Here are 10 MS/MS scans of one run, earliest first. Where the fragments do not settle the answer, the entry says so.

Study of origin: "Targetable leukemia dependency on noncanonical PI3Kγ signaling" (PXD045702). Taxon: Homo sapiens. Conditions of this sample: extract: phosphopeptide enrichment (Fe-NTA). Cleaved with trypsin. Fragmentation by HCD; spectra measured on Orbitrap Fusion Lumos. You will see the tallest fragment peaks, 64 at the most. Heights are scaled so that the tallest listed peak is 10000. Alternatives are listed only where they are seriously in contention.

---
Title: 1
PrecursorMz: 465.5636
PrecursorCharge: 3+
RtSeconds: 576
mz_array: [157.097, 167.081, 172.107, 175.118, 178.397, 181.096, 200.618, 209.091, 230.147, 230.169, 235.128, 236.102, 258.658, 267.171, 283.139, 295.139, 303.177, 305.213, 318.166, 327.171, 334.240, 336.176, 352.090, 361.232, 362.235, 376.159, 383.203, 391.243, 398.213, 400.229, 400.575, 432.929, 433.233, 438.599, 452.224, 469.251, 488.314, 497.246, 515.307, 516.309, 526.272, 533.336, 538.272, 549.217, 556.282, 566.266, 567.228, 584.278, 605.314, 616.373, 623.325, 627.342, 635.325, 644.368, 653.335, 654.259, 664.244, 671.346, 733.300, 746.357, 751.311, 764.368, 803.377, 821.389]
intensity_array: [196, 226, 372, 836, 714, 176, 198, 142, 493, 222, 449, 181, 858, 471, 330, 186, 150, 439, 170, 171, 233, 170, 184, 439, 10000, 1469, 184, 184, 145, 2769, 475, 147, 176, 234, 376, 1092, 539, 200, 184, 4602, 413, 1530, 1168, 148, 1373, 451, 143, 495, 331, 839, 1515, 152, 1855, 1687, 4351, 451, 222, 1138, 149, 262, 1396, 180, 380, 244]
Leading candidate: [TMTpro]-GPGQPSS[Phospho]PQR 99%
PTMs: a TMTpro tag on the N-terminus and phosphorylation on S7; Precursor mass error: +1.0 ppm; Precursor neutral mass: 1393.669 Da
Ion assignments: 175.118 is y1; 200.618 is y3++; 235.128 is y4-H3PO4++; 283.139 is internal PGQ; 303.177 is y2; 305.213 is cleaved tag; 327.171 is y6-H3PO4++; 334.240 is a1; 352.090 is internal PSS[Phospho]; 362.235 is b1; 376.159 is y6++; 383.203 is y3-NH3; 400.229 is y3; 469.251 is y4-H3PO4; 488.314 is a3; 516.309 is b3; 549.217 is y4-H2O; 556.282 is y5-H3PO4; 567.228 is y4; 616.373 is a4; 627.342 is b4-NH3; 644.368 is b4; 653.335 is y6-H3PO4; 654.259 is y5; 733.300 is y6-H2O; 751.311 is y6

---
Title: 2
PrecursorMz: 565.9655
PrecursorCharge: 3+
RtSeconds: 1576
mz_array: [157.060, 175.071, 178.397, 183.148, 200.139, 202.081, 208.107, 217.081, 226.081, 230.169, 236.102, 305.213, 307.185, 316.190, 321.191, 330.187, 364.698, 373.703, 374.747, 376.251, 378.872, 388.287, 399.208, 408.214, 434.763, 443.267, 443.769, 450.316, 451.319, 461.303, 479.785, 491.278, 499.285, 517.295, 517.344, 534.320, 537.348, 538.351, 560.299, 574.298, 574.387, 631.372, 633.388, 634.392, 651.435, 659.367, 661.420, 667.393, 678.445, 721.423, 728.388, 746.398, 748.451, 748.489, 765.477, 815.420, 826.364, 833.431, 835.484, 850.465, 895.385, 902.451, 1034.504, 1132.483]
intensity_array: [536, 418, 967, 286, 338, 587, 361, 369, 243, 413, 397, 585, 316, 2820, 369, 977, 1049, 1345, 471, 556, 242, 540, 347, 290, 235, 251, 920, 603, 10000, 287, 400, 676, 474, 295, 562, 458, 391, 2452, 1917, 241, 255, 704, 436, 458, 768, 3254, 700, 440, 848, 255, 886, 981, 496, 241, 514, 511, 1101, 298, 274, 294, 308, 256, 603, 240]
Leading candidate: [TMTpro]-ADS[Phospho]VSSSNIK[TMTpro] 99%
PTMs: a TMTpro tag on the N-terminus, phosphorylation on S3 and a TMTpro tag on K10; Precursor mass error: +0.6 ppm; Precursor neutral mass: 1694.875 Da
Ion assignments: 157.060 is internal SS-H2O; 175.071 is internal SS; 202.081 is internal SN; 305.213 is cleaved tag; 376.251 is b1; 451.319 is y1; 491.278 is b2; 659.367 is b4-H3PO4; 661.420 is y3-NH3; 678.445 is y3; 746.398 is b5-H3PO4; 748.451 is y4-NH3; 765.477 is y4; 826.364 is b5-H2O; 833.431 is b6-H3PO4; 835.484 is y5-NH3; 1034.504 is b8-H3PO4; 1132.483 is b8

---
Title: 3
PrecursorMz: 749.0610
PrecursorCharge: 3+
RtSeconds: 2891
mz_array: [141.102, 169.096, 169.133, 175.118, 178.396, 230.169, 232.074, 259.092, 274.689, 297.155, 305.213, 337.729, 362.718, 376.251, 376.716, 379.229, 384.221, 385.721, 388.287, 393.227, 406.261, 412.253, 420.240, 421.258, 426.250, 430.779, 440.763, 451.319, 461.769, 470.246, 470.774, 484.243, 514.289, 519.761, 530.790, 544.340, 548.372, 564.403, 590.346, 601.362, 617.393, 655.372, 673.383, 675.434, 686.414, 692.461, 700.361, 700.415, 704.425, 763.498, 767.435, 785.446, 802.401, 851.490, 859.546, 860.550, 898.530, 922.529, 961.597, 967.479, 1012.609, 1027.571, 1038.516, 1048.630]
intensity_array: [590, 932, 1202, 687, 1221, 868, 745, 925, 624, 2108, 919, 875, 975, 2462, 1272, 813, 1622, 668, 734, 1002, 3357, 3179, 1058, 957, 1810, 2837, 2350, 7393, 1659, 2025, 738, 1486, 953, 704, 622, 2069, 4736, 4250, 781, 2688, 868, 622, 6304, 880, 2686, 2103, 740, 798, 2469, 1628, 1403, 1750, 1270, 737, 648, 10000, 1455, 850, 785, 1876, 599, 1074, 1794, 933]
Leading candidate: [TMTpro]-APAGPSLEETSVSS[Phospho]PK[TMTpro] 90%; [TMTpro]-APAGPSLEETSVS[Phospho]SPK[TMTpro] 10%
PTMs: a TMTpro tag on the N-terminus, phosphorylation on S14 and a TMTpro tag on K16; Precursor mass error: +3.4 ppm; Precursor neutral mass: 2244.161 Da
Ion assignments (first sequence): 274.689 is y2++; 305.213 is cleaved tag; 376.251 is b1; 451.319 is y1; 544.340 is b3; 548.372 is y2; 601.362 is b4; 617.393 is y3-H3PO4; 704.425 is y4-H3PO4; 767.435 is b6-H2O; 785.446 is b6; 802.401 is y4; 898.530 is b7; 1027.571 is b8

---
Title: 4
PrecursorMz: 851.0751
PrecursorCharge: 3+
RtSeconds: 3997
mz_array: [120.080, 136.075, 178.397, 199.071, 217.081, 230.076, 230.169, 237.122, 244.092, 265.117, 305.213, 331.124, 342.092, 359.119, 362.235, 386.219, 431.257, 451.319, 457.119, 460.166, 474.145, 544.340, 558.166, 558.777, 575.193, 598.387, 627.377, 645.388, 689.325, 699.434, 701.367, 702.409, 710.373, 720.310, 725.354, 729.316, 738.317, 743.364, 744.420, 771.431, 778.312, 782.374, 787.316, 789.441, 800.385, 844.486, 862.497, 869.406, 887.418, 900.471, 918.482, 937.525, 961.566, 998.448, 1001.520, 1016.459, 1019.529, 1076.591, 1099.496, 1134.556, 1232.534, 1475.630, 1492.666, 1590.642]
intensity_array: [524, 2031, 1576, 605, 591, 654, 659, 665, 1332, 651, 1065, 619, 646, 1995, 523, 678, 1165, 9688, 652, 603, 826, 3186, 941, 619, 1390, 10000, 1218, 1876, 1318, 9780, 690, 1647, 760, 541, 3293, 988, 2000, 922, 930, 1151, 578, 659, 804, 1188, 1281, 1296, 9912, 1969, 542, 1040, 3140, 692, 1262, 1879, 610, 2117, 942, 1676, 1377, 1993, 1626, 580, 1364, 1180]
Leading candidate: [TMTpro]-GS[Phospho]LTGSETDNEDVYTFK[TMTpro] 99%
PTMs: a TMTpro tag on the N-terminus, phosphorylation on S2 and a TMTpro tag on K17; Precursor mass error: +0.4 ppm; Precursor neutral mass: 2550.203 Da
Ion assignments: 120.080 is imm. F; 136.075 is imm. Y; 199.071 is internal SE-H2O; 217.081 is internal SE; 230.076 is internal DN; 237.122 is internal YT-CO; 244.092 is internal NE; 265.117 is internal YT; 305.213 is cleaved tag; 331.124 is internal TDN; 359.119 is internal DNE; 362.235 is b1; 431.257 is b2-H3PO4; 451.319 is y1; 460.166 is internal ETDN; 474.145 is internal DNED; 544.340 is b3-H3PO4; 598.387 is y2; 645.388 is b4-H3PO4; 699.434 is y3; 702.409 is b5-H3PO4; 725.354 is b4-H2O; 743.364 is b4; 782.374 is b5-H2O; 789.441 is b6-H3PO4; 800.385 is b5; 844.486 is y4-H2O; 862.497 is y4; 869.406 is b6-H2O; 887.418 is b6; 918.482 is b7-H3PO4; 961.566 is y5; 998.448 is b7-H2O; 1016.459 is b7; 1019.529 is b8-H3PO4; 1076.591 is y6; 1099.496 is b8-H2O; 1134.556 is b9-H3PO4; 1232.534 is b9; 1475.630 is b11; 1492.666 is b12-H3PO4; 1590.642 is b12

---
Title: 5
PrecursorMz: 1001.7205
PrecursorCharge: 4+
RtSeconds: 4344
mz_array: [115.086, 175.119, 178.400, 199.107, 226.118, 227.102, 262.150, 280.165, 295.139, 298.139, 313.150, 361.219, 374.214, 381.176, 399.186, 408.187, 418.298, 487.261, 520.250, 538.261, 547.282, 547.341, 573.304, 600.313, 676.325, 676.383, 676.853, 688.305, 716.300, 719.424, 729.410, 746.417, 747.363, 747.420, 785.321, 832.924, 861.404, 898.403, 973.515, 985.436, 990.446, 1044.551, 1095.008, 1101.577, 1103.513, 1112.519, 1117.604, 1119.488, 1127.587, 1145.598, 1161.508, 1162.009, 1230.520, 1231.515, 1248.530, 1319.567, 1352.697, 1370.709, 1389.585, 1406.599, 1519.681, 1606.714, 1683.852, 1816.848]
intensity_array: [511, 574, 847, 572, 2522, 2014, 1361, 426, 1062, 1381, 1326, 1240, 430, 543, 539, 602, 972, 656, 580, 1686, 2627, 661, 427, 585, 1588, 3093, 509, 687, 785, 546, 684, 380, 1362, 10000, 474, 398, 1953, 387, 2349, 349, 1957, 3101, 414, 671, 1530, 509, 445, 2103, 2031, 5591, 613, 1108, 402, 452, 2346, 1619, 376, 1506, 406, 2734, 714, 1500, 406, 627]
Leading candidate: [TMTpro]-IEEAPEATPQPSQPGPSS[Phospho]PISLSAEEENAEGEVSR 75%; [TMTpro]-IEEAPEATPQPSQPGPS[Phospho]SPISLSAEEENAEGEVSR 20%
Precursor neutral mass: 4002.853 Da
Ion assignments (first sequence): 175.119 is y1; 199.107 is internal TP; 226.118 is internal PQ; 227.102 is internal PE; 262.150 is y2; 295.139 is internal QPS-H2O; 298.139 is internal EAP; 313.150 is internal QPS; 361.219 is y3; 399.186 is internal PEAT; 418.298 is b1; 538.261 is internal PQPSQ; 547.282 is y5; 547.341 is b2; 676.325 is y6; 676.383 is b3; 719.424 is a4; 729.410 is b4-H2O; 747.363 is y7; 747.420 is b4; 861.404 is y8; 973.515 is b6; 990.446 is y9; 1044.551 is b7; 1112.519 is y22-H3PO4++; 1117.604 is a8; 1119.488 is y10; 1127.587 is b8-H2O; 1145.598 is b8; 1161.508 is y22++; 1162.009 is y22++ isotope; 1230.520 is y11-H2O; 1231.515 is y11-NH3; 1248.530 is y11; 1319.567 is y12; 1352.697 is b10-H2O; 1370.709 is b10; 1389.585 is y13-NH3; 1406.599 is y13; 1519.681 is y14; 1606.714 is y15; 1816.848 is y17

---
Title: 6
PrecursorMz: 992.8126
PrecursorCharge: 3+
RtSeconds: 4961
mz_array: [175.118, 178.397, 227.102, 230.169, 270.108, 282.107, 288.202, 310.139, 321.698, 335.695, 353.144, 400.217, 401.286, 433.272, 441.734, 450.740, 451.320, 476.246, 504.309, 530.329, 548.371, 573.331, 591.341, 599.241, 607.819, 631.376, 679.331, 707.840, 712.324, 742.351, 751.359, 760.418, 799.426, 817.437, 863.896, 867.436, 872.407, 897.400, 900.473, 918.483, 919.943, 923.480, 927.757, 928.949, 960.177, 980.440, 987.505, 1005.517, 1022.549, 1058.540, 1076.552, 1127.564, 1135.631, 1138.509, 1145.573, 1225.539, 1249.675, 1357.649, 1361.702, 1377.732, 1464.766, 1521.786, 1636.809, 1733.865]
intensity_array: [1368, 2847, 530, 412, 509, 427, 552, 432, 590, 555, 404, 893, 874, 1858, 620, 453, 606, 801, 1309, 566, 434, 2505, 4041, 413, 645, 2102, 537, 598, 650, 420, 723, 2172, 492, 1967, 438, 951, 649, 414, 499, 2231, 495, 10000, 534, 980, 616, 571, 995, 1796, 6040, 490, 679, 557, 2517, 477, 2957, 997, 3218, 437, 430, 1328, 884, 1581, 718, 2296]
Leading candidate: [TMTpro]-QASPETSAS[Phospho]PDGSQNLVYETELLR 90%; [TMTpro]-QAS[Phospho]PETSASPDGSQNLVYETELLR 10%
PTMs: a TMTpro tag on the N-terminus and phosphorylation on S9; Precursor mass error: +2.5 ppm; Precursor neutral mass: 2975.416 Da
Ion assignments (first sequence): 175.118 is y1; 227.102 is internal PE; 270.108 is internal PDG; 288.202 is y2; 401.286 is y3; 433.272 is b1; 504.309 is b2; 530.329 is y4; 573.331 is b3-H2O; 591.341 is b3; 599.241 is internal PDGSQN; 631.376 is y5; 760.418 is y6; 799.426 is b5-H2O; 817.437 is b5; 867.436 is y15++; 900.473 is b6-H2O; 918.483 is b6; 923.480 is y7; 987.505 is b7-H2O; 1005.517 is b7; 1022.549 is y8; 1058.540 is b8-H2O; 1076.552 is b8; 1135.631 is y9; 1145.573 is b9-H3PO4; 1225.539 is b9-H2O; 1249.675 is y10; 1357.649 is b11-H3PO4; 1377.732 is y11; 1464.766 is y12; 1521.786 is y13; 1636.809 is y14; 1733.865 is y15

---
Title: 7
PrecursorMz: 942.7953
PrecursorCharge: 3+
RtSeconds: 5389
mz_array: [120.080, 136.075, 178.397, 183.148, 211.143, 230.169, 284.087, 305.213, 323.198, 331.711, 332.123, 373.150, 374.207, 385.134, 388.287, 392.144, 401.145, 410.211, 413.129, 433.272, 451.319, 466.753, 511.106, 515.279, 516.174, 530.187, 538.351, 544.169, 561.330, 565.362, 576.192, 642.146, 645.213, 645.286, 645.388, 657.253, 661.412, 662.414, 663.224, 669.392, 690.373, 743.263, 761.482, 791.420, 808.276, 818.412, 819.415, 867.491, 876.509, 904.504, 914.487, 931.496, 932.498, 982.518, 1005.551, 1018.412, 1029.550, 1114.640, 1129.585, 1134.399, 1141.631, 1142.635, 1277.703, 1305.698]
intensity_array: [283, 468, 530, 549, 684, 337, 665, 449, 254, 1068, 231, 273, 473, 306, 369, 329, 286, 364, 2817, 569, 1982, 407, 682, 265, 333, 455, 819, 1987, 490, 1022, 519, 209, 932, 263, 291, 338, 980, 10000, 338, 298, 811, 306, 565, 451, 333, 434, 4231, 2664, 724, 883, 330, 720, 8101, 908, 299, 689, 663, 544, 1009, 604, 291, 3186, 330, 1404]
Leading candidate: [TMTpro]-QQEELPIYSS[Phospho]DFEDVPNK[TMTpro] 65%; [TMTpro]-QQEELPIYS[Phospho]SDFEDVPNK[TMTpro] 30%
Precursor neutral mass: 2825.364 Da
Ion assignments (first sequence): 120.080 is imm. F; 136.075 is imm. Y; 183.148 is internal LP-CO; 211.143 is internal LP; 305.213 is cleaved tag; 323.198 is y3-NH3++; 331.711 is y3++; 374.207 is internal PIY; 392.144 is internal DFE; 433.272 is b1; 451.319 is y1; 561.330 is b2; 565.362 is y2; 645.388 is y3-NH3; 662.414 is y3; 690.373 is b3; 743.263 is internal PIYSS[Phospho]D; 761.482 is y4; 791.420 is a4; 819.415 is b4; 876.509 is y5; 904.504 is a5; 914.487 is b5-H2O; 932.498 is b5; 1005.551 is y6; 1029.550 is b6; 1114.640 is a7; 1142.635 is b7; 1277.703 is a8; 1305.698 is b8

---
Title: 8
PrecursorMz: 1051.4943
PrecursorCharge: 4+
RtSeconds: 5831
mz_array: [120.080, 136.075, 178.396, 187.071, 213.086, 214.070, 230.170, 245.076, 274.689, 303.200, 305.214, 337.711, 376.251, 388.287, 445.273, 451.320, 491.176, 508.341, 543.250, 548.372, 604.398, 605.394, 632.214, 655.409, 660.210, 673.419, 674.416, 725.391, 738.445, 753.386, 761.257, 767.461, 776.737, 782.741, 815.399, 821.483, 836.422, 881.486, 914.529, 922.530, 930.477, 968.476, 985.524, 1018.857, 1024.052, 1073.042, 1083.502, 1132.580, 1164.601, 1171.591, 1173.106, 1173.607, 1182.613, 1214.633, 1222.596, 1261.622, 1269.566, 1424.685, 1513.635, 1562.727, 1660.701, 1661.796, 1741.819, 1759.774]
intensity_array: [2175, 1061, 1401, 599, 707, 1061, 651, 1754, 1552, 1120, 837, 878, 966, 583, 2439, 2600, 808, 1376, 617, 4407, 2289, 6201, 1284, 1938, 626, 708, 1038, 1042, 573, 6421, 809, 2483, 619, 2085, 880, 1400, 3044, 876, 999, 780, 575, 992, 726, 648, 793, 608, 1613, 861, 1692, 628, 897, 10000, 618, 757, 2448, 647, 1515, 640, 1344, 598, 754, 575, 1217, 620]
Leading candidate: [TMTpro]-AS[Phospho]PITNDGEDEFVPSDGLDK[TMTpro]DEYTFS[Phospho]PGK[TMTpro] 99%
PTMs: a TMTpro tag on the N-terminus, phosphorylation on S2, a TMTpro tag on K20, phosphorylation on S26 and a TMTpro tag on K29; Precursor mass error: +0.0 ppm; Precursor neutral mass: 4201.948 Da
Ion assignments: 120.080 is imm. F; 136.075 is imm. Y; 187.071 is internal GE; 245.076 is internal ED; 303.200 is y3++; 305.214 is cleaved tag; 337.711 is y4-H3PO4++; 376.251 is b1; 445.273 is b2-H3PO4; 451.320 is y1; 508.341 is y2; 543.250 is b2; 605.394 is y3; 655.409 is b4-H3PO4; 674.416 is y4-H3PO4; 725.391 is a4; 753.386 is b4; 815.399 is y16+++; 821.483 is y5-H3PO4; 836.422 is b5-H2O; 881.486 is y10-H3PO4++; 922.530 is y6-H3PO4; 930.477 is y10++; 968.476 is b6; 985.524 is b7-H3PO4; 1024.052 is y13-H3PO4++; 1073.042 is y13++; 1083.502 is b7; 1171.591 is b9-H3PO4; 1173.607 is y16-H3PO4++; 1214.633 is y8-H3PO4; 1222.596 is y16++; 1269.566 is b9; 1513.635 is b11; 1562.727 is b12-H3PO4; 1660.701 is b12; 1661.796 is b13-H3PO4; 1759.774 is b13

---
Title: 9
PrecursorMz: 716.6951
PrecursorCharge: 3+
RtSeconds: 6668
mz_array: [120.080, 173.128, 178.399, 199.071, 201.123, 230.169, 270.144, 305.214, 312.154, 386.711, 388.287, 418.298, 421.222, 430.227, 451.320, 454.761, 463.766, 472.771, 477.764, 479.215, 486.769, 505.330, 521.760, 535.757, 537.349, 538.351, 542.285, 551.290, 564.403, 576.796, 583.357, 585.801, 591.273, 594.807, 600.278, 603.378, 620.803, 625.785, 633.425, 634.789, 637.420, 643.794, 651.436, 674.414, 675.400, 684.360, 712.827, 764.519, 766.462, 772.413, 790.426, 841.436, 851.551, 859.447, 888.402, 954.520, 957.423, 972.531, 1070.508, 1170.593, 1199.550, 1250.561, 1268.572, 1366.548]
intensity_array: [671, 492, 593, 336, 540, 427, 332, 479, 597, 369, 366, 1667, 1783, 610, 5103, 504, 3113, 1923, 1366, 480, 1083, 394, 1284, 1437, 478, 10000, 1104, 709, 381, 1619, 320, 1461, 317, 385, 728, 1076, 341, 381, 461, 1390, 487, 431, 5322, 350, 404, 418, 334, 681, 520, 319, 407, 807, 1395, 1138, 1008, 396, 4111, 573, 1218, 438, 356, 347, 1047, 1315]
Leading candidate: [TMTpro]-LSS[Phospho]TDS[Phospho]LESLLSK[TMTpro] 75%; [TMTpro]-LSST[Phospho]DS[Phospho]LESLLSK[TMTpro] 20%
Precursor neutral mass: 2147.063 Da
Ion assignments (first sequence): 173.128 is internal SL-CO; 201.123 is internal SL; 305.214 is cleaved tag; 418.298 is b1; 451.320 is y1; 505.330 is b2; 538.351 is y2; 633.425 is y3-H2O; 651.436 is y3; 675.400 is b4-H3PO4; 764.519 is y4; 790.426 is b5-H3PO4; 851.551 is y5; 888.402 is b5; 957.423 is b6-H3PO4; 1070.508 is b7-H3PO4; 1199.550 is b8-H3PO4; 1366.548 is b9-H2O

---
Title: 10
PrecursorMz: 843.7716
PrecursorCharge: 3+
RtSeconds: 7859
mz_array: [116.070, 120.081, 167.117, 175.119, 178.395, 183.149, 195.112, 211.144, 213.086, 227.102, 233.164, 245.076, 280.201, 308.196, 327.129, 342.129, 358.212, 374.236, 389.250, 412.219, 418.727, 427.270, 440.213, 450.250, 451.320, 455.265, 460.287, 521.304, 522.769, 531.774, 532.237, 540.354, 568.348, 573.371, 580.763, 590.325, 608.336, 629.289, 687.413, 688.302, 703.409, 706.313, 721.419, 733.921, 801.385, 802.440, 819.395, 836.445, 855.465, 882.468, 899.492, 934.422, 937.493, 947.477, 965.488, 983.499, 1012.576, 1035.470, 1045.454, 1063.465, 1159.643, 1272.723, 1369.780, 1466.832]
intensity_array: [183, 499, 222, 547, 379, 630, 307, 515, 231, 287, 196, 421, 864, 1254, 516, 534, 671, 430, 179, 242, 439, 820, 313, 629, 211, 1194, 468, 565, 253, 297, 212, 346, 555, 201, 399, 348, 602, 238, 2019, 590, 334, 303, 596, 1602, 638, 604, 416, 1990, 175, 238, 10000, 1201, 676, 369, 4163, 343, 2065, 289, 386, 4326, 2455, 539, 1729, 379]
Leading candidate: [TMTpro]-S[Phospho]FSLDEPPLFIPDNIATIR 99%
PTMs: a TMTpro tag on the N-terminus and phosphorylation on S1; Precursor mass error: +1.6 ppm; Precursor neutral mass: 2528.293 Da
Ion assignments: 120.081 is imm. F; 167.117 is internal PP-CO; 175.119 is y1; 183.149 is internal PL-CO; 195.112 is internal PP; 211.144 is internal PL; 213.086 is internal PD; 227.102 is internal EP; 245.076 is internal DE; 308.196 is internal PPL; 327.129 is internal PDN; 342.129 is internal DEP; 358.212 is internal PLF; 389.250 is y3; 440.213 is internal IPDN; 450.250 is y8++; 455.265 is internal PPLF; 460.287 is y4; 521.304 is b2-H3PO4; 568.348 is internal PPLFI; 573.371 is y5; 608.336 is b3-H3PO4; 687.413 is y6; 688.302 is b3-H2O; 706.313 is b3; 721.419 is b4-H3PO4; 733.921 is y13++; 801.385 is b4-H2O; 802.440 is y7; 819.395 is b4; 836.445 is b5-H3PO4; 882.468 is y8-NH3; 899.492 is y8; 934.422 is b5; 965.488 is b6-H3PO4; 1012.576 is y9; 1035.470 is a6; 1045.454 is b6-H2O; 1063.465 is b6; 1159.643 is y10; 1272.723 is y11; 1369.780 is y12; 1466.832 is y13